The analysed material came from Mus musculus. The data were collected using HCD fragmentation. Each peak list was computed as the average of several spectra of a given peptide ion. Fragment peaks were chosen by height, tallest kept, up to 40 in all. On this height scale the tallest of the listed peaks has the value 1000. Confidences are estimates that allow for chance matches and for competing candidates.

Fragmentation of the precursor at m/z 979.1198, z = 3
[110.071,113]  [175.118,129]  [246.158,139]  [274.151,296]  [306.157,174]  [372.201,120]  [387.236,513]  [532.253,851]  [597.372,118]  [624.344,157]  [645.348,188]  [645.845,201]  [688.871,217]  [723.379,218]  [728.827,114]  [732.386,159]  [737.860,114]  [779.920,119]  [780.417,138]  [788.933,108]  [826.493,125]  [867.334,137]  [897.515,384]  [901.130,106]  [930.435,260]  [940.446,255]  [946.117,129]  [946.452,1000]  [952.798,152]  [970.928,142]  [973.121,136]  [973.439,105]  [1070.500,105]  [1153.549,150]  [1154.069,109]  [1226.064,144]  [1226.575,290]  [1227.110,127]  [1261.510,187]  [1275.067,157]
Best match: [iTRAQ4plex]-ELPLTQAPSAHSSITSGSC[Carbamidomethyl]PGT[Phospho]PEMR [0.90]
Mods: an iTRAQ 4-plex tag on the N-terminus, carbamidomethylation on C19 and phosphorylation on T22 | Molecular formula: C116[13C]3H196N34[15N]O45PS2 | Theoretical neutral mass: 2934.3375 Da | Bond coverage: 13 of 25 | Protein's organism: Mus musculus
Annotation: 175.118 [y1] | 306.157 [y2] | 532.253 [y4] | 867.334 [y7] | 1275.067 [y24^2] | 274.151 [b1] | 387.236 [b2] | 597.372 [b4] | 826.493 [b6] | 897.515 [b7] | 645.348 [b11^2] | 688.871 [b12^2] | 732.386 [b13^2] | 788.933 [b14^2] | 1261.510 [y12-H3PO4] | 970.928 [y19-H3PO4^2] | 1070.500 [y21-H3PO4^2] | 1226.064 [y24-H3PO4^2] | 723.379 [b13-H2O^2] | 779.920 [b14-H2O^2] | 780.417 [b14-NH3^2] | 1153.549 [b22-H3PO4^2] | 246.158 [a1] | 946.452 [precursor-H3PO4^3] | 973.121 [precursor-H2O^3] | 973.439 [precursor-NH3^3] | 110.071 [imm H] | 645.845 [b11^2 isotope] | 1154.069 [b22-H3PO4^2 isotope] | 1226.575 [y24-H3PO4^2 isotope]